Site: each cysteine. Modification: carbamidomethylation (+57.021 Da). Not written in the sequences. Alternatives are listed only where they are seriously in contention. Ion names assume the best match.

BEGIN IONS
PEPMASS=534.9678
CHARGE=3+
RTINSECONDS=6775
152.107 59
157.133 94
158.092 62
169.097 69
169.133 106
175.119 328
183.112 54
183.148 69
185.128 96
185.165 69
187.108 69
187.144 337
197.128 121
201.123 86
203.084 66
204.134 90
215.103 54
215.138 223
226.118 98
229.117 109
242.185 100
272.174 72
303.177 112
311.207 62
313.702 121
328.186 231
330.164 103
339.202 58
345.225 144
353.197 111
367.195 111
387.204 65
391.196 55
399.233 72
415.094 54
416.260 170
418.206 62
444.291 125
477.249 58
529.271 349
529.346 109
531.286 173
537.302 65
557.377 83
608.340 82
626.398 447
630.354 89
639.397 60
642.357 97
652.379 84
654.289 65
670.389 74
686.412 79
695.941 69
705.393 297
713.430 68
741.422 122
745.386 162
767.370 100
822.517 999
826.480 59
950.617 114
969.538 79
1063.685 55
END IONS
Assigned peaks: 204.13 is y2 +GK, 367.20 is y3 +Y, 537.30 is y5 +GI, 608.34 is y6 +A, 705.39 is y7 +P, 353.20 is y7^2, 185.13 is b2 +IA, 387.20 is b4 +MA, 187.11 is y2-NH3, 157.13 is a2
Suggested sequence: IAMALVEAVPAGIYGK
Estimated confidence: 90%
Chemical formula: C74H123N17O20S; Calculated monoisotopic mass: 1601.8851 Da; Error: -2.2 ppm; Backbone bonds with an ion: 7 of 15; Protein's organism: Ruegeria pomeroyi; Neutral mass: 1601.882 Da; Order not fixed by the main ion series: I1-A2, M3-A4, L5-V9, G12-I13, G15-K16
Probable co-eluting peptide: RELLASALDVLNER (3+), giving 175.12 is y1, 399.23 is b3, 418.21 is y3, 531.29 is y4, 630.35 is y5, 670.39 is b6, 741.42 is b7, 745.39 is y6, 969.54 is b9

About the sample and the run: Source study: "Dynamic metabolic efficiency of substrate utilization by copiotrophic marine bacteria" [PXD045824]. Organisms in this study: Alteromonas macleodii and Ruegeria pomeroyi DSS-3. Experimental condition: strain: DSS-3; material: cells; medium: acetate. Protein cleavage by trypsin. Instrument used: Orbitrap Fusion.